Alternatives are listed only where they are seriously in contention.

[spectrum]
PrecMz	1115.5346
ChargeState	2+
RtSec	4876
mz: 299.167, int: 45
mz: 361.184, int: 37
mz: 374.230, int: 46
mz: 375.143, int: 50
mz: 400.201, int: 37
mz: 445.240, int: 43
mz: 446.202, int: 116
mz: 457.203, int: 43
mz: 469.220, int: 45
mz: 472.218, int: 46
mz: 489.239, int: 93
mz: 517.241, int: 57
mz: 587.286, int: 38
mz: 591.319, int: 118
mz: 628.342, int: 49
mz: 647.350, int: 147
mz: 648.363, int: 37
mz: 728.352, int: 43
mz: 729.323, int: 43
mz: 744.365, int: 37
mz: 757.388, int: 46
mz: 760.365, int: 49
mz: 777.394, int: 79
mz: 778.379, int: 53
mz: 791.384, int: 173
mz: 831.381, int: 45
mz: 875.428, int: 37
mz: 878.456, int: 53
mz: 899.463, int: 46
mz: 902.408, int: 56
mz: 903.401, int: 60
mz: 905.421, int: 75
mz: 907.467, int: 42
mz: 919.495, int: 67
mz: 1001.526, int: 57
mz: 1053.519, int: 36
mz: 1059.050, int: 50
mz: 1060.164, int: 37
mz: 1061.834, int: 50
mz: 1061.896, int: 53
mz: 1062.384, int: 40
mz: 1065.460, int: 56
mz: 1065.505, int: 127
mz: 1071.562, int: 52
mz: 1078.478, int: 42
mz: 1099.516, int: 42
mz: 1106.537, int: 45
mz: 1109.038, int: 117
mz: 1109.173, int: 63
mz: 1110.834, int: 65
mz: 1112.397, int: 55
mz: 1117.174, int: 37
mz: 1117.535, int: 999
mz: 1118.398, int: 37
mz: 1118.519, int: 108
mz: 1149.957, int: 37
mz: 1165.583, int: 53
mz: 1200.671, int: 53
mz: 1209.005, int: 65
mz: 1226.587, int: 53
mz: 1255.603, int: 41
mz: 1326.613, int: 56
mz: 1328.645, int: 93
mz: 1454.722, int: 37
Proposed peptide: M[+15.9949]GGLAAGADAAYIFEEPFDIR - medium, 65%
Annotated peaks:
446.20: b5
517.24: b6
647.35: y5
902.41: b11
905.42: y7
1065.46: b12
1106.54: prec-H2O++
1165.58: y9
1328.65: y10

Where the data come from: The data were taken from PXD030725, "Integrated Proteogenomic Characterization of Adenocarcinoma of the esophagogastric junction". The sample was taken from Homo sapiens. Tissue ground under liquid nitrogen, lysed, TCA precipitated, trypsin digested; phosphopeptides enriched by IMAC; nanoElute reversed-phase gradient, timsTOF Pro in PASEF mode. Sample conditions: material: esophagogastric junction tissue. Digestion protease: trypsin.